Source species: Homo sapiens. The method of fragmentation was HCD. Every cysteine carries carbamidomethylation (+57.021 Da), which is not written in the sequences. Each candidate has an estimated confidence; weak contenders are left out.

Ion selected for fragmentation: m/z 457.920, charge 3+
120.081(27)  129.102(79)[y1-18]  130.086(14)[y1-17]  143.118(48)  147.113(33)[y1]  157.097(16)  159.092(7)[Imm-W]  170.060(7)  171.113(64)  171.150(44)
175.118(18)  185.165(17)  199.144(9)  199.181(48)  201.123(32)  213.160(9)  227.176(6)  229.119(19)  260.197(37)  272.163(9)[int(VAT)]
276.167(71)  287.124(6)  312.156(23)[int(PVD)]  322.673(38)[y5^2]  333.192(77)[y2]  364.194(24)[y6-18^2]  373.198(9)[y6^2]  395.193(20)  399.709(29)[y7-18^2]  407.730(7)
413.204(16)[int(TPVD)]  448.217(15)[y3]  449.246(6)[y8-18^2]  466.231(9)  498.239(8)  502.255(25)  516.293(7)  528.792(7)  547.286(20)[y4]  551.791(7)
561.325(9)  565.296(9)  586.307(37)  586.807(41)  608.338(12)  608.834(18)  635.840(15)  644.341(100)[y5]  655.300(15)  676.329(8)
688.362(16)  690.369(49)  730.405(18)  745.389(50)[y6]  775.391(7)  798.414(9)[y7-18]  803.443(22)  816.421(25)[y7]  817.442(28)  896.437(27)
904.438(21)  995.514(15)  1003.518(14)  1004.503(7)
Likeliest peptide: [Carbamyl]-EKRVATPVDWK - very likely, 95%
Modifications: carbamylation on the N-terminus; Taxon: Homo sapiens; Observed mass: 1370.738 Da